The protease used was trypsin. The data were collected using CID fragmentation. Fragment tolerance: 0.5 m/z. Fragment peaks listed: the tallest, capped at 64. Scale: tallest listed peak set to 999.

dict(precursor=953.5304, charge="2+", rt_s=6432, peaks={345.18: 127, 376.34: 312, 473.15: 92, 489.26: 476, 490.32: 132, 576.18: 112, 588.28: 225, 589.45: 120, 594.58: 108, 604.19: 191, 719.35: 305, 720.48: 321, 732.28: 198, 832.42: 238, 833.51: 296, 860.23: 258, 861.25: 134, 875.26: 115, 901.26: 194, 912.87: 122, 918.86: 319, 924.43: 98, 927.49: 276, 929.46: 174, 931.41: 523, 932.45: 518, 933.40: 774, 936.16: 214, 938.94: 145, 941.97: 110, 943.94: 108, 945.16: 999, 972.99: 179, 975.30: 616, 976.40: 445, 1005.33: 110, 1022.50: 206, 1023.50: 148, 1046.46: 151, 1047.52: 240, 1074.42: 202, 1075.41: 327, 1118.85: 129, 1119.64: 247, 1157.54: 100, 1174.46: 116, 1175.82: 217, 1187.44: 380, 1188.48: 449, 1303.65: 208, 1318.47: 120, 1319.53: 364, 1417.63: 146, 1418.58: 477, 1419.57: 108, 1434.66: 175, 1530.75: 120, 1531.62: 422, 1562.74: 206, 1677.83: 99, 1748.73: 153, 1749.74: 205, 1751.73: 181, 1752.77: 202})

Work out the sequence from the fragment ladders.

The precursor's neutral mass is 1905.046 Da, given m/z 953.5304 and charge 2+.

The y series is read from the C-terminus and starts from water plus a proton (19.018):
y1 376.34: +357.32 = K(+229.16)
y2 489.26: +112.92 = L/I
y3 588.28: +99.02 = V
y4 719.35: +131.07 = M
y5 832.42: +113.07 = L/I
y6 931.41: +98.99 = V
y7 1046.46: +115.05 = D
y8 1174.46: +128.00 = Q
Taking the last y ion from MH+ leaves 731.59 = residues not identified by this step

b ions read from the N-terminal end; the starting point is a proton (1.007):
b1 345.18: +344.17 = D with the terminal +229.16
b2 473.15: +127.97 = Q
b3 604.19: +131.04 = M
b4 732.28: +128.09 = Q
b5 860.23: +127.95 = Q
b6 975.30: +115.07 = D
b7 1074.42: +99.12 = V
b8 1187.44: +113.02 = L/I
b9 1318.47: +131.03 = M
b10 1417.63: +99.16 = V
b11 1530.75: +113.12 = L/I
Last b ion to MH+ minus water: 357.29 = K(+229.16)

It matches [+229.1629]-DQMQQDVIMVLK[+229.1629], which is 1905.047 Da by calculation. Caveat: nothing in these steps tells L from I.

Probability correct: 99%
Assigned peaks: 345.18 is b1; 376.34 is y1; 473.15 is b2; 489.26 is y2; 490.32 is y2 iso1; 576.18 is a3; 588.28 is y3; 604.19 is b3; 719.35 is y4; 732.28 is b4; 832.42 is y5; 860.23 is b5; 861.25 is b5 iso1; 931.41 is y6; 975.30 is b6; 976.40 is b6 iso1; 1046.46 is y7; 1074.42 is b7; 1157.54 is y8-NH3; 1174.46 is y8; 1187.44 is b8; 1318.47 is b9; 1417.63 is b10; 1530.75 is b11